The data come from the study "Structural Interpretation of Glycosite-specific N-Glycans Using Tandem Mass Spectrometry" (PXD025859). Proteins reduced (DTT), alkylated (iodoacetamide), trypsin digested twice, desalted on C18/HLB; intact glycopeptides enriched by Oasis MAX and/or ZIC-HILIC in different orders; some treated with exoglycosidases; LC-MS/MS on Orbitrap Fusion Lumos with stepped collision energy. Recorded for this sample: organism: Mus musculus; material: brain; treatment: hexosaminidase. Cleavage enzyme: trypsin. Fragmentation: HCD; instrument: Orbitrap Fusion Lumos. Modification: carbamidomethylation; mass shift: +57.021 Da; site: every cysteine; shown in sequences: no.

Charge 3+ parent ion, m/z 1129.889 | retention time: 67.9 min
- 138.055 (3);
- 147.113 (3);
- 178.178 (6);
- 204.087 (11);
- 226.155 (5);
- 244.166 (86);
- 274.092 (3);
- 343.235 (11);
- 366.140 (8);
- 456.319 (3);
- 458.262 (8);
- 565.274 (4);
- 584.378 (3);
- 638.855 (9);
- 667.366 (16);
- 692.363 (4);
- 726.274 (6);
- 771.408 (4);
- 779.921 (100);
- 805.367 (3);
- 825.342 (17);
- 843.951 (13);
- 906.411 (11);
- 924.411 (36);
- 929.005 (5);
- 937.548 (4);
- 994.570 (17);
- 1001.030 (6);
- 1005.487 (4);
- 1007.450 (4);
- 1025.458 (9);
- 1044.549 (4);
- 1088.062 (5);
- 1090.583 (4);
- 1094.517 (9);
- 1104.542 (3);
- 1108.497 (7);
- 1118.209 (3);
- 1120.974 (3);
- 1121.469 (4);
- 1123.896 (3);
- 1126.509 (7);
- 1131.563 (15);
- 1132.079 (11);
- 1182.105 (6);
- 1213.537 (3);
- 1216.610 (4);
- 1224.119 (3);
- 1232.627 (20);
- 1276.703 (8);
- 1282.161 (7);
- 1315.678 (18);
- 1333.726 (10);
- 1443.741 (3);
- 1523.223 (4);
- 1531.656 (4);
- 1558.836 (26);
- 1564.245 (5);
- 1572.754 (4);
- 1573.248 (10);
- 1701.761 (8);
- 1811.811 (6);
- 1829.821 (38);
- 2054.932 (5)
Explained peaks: [(147.113, "y1"), (226.155, "y2-H2O"), (244.166, "y2"), (343.235, "y3"), (456.319, "y4"), (565.274, "int. PQGPGQ"), (584.378, "y5"), (638.855, "y12²⁺"), (667.366, "y13²⁺"), (726.274, "b6"), (771.408, "y15-NH3²⁺"), (779.921, "y15²⁺"), (825.342, "b7"), (843.951, "y16²⁺"), (924.411, "b8"), (929.005, "y18²⁺"), (937.548, "y8"), (994.570, "y9"), (1001.030, "y20²⁺"), (1007.450, "b9-H2O"), (1025.458, "b9"), (1044.549, "y21²⁺"), (1088.062, "y22²⁺"), (1108.497, "b10-H2O"), (1126.509, "b10"), (1182.105, "y24²⁺"), (1213.537, "b11"), (1224.119, "y25-NH3²⁺"), (1232.627, "y25²⁺"), (1276.703, "y12"), (1282.161, "y26²⁺"), (1333.726, "y13"), (1531.656, "b15"), (1558.836, "y15"), (1701.761, "b17"), (1811.811, "b18-H2O"), (1829.821, "b18"), (2054.932, "b20")]
Shortlist:
* FGDDYQVVTTSSSGSGLQPQGPGQGPQQQLVPK, 0.99
Mods: none; Theoretical neutral mass: 3386.6379 Da; Share of listed intensity explained: 77%; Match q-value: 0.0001; Neutral mass: 3386.645 Da; Order not fixed by the main ion series: F1-Q6, G14-S15, G16-L17, P19-Q20, P22-Q24, P26-Q28